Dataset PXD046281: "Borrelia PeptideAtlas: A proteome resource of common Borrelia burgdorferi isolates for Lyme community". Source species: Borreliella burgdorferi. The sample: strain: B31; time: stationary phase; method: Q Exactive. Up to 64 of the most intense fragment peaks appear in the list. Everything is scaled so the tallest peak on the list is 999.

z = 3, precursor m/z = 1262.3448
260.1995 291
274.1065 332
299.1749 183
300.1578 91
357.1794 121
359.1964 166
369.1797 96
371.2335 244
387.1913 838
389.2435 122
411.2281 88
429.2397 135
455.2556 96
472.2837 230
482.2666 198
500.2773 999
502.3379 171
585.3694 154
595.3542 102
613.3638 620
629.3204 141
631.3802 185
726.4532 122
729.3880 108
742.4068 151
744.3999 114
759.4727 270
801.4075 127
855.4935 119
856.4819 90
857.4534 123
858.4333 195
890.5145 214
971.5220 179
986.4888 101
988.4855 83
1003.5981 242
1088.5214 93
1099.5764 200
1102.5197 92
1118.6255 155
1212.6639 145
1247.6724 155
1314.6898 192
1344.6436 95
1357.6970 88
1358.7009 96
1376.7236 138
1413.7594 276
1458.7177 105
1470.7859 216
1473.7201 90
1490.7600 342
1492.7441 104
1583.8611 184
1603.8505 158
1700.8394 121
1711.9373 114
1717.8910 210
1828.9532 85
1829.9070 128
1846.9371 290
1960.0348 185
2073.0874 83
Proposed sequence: IISDAILESDKEVGIQIIENLNEEDLMKEIEIK with an M+1 precursor (confidence 90%)
Calculated monoisotopic mass: 3782.9751 Da; Explained intensity: 74%; Measured neutral mass: 3784.013 Da (M+1 peak); Order not shown by the fragments: I1-D4, S9-E12, E29-I30, I32-K33
What each peak is:
* 260.20 = y2
* 389.24 = y3
* 631.38 = y5
* 759.47 = y6
* 890.51 = y7
* 1003.60 = y8
* 1118.63 = y9
* 1247.67 = y10
* 1376.72 = y11
* 1490.76 = y12
* 1603.85 = y13
* 1717.89 = y14
* 1846.94 = y15
* 1960.03 = y16
* 2073.09 = y17
* 429.24 = b4
* 500.28 = b5
* 613.36 = b6
* 726.45 = b7
* 855.49 = b8
* 1314.69 = b12
* 1413.76 = b13
* 1470.79 = b14
* 1583.86 = b15
* 1711.94 = b16
* 371.23 = y3-H2O
* 1358.70 = y11-H2O
* 1473.72 = y12-NH3
* 1829.91 = y15-NH3
* 411.23 = b4-H2O
* 482.27 = b5-H2O
* 595.35 = b6-H2O
* 472.28 = a5
* 585.37 = a6
* 274.11 = internal SDA
* 299.17 = internal GIQ
* 300.16 = internal DAI
* 357.18 = internal IEN
* 387.19 = internal ISDA